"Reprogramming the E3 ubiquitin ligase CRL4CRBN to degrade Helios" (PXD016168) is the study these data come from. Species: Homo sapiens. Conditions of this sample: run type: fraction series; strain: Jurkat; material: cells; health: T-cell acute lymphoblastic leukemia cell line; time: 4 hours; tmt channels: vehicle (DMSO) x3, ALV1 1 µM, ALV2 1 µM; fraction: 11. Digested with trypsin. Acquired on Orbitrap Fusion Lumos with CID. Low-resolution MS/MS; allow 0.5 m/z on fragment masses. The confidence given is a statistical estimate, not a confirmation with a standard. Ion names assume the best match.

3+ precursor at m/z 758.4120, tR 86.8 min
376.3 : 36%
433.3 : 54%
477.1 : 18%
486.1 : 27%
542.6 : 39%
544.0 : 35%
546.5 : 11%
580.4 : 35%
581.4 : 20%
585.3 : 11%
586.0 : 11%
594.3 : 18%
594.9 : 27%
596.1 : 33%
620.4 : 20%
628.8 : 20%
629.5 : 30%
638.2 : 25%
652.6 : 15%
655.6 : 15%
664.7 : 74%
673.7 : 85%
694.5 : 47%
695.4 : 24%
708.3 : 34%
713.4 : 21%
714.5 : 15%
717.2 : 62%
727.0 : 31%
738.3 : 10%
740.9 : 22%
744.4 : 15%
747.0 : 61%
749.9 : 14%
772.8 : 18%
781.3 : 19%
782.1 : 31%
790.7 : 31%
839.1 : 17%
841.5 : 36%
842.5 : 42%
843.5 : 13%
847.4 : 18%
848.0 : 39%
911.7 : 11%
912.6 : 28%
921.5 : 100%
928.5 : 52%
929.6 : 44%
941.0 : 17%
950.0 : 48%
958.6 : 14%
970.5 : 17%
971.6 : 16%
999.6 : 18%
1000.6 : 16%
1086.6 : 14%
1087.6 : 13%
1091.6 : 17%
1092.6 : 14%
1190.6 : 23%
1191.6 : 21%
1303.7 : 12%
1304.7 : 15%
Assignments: 376.3 -> y1, 433.3 -> y2, 580.4 -> y3, 694.5 -> y4, 841.5 -> y5, 928.5 -> y6, 999.6 -> y7, 544.0 -> b9(2+), 638.2 -> b11(2+), 673.7 -> b12(2+), 717.2 -> b13(2+), 790.7 -> b14(2+), 847.4 -> b15(2+), 921.5 -> b16(2+), 585.3 -> y9-H2O(2+) or b10-H2O(2+), 594.3 -> y9(2+) or b10(2+), 958.6 -> b7 or y17(2+), 1086.6 -> y8 or b9, 695.4 -> y4 iso1
ID: K[TMT6plex]TDPSSLGATSASFNFGK[TMT6plex]
Confidence: 95%
PTMs: a TMT 6/10/11-plex tag on K1 and a TMT 6/10/11-plex tag on K18; Calculated monoisotopic mass: 2272.2105 Da; Mass error: +1.6 ppm; Share of listed intensity explained: 40%; Bonds covered: 8 of 17; Protein match: Nuclear pore complex protein Nup50 (NUP50, Q9UKX7); Organism: Homo sapiens; Precursor neutral mass: 2272.214 Da